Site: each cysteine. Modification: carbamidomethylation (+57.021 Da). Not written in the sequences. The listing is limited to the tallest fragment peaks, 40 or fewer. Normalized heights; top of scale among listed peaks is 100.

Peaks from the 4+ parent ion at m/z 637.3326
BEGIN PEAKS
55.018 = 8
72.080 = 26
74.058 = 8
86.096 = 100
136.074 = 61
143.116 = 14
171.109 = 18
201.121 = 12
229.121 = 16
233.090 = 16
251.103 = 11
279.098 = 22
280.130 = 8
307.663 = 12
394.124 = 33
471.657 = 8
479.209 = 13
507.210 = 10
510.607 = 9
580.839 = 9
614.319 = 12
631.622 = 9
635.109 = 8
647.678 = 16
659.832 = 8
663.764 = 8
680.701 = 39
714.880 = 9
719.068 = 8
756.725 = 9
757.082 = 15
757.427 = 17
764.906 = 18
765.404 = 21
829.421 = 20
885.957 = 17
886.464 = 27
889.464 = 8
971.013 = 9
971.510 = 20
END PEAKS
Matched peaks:
- y5, 614.319
- y5++, 307.663
- y13++, 764.906
- y14++, 829.421
- y15++, 885.957
- y17++, 971.013
- y17+++, 647.678
- y18+++, 680.701
- b2, 279.098
- b3, 394.124
- b4, 507.210
- b8, 889.464
- a2, 251.103
- a4, 479.209
- imm(V), 72.080
- imm(L/I), 86.096
- imm(Y), 136.074
- y13++ isotope, 765.404
- y15++ isotope, 886.464
- y17++ isotope, 971.510
What it could be:
- YDDIVGILETDDVKDLKPLNDR [90%]
Elemental formula: C111H180N28O40; Monoisotopic mass: 2545.2912 Da; Explained intensity: 70%; Bonds covered: 8 of 21; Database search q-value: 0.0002; Residues whose order the peaks leave open: Y1-D2, G6-I7, T10-K17, P18-R22

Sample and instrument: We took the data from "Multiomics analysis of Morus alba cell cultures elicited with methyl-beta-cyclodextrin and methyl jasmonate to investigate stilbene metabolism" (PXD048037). The material is from Morus alba. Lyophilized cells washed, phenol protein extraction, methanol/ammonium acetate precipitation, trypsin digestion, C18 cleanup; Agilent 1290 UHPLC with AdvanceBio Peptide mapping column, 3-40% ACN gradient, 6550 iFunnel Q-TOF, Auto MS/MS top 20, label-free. Sample conditions: material: suspension culture cells; extract: total protein, phenol extraction, tryptic digest. Enzyme used for proteolysis: trypsin. MS instrument: 6550 iFunnel Q-TOF LC/MS | fragmentation: CID.